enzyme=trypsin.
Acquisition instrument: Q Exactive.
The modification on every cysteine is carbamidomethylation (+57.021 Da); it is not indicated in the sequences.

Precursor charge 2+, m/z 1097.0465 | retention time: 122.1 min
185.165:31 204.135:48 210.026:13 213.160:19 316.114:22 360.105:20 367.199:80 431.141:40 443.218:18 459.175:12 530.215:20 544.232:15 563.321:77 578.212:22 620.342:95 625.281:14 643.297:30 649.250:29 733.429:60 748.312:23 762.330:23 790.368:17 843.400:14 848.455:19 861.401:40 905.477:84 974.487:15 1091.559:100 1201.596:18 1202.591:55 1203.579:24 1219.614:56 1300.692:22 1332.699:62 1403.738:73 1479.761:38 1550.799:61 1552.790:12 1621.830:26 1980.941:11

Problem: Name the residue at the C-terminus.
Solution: That is lysine (K).

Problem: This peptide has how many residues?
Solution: Its length is 20 residues.

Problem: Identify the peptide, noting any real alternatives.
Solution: IVDDEAFALQWGDLGPVYGK
Est. probability: 0.99

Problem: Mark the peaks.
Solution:
204.135	y2
367.199	y3
563.321	y5
620.342	y6
733.429	y7
848.455	y8
905.477	y9
1091.559	y10
1219.614	y11
1332.699	y12
1403.738	y13
1550.799	y14
1621.830	y15
1980.941	y18
213.160	b2
443.218	b4
643.297	b6
790.368	b7
861.401	b8
974.487	b9
1201.596	y11-H2O
1202.591	y11-NH3
625.281	b6-H2O
185.165	a2
316.114	DEA internal
360.105	DDE internal
431.141	DDEA internal
459.175	VDDE internal

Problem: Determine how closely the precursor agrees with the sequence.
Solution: The computed m/z is 1097.0468; the error is therefore -0.2 ppm.

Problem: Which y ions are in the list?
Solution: y2, y3, y5, y6, y7, y8, y9, y10, y11, y12, y13, y14, y15 and y18.

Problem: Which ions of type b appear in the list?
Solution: b2, b4, b6, b7, b8 and b9.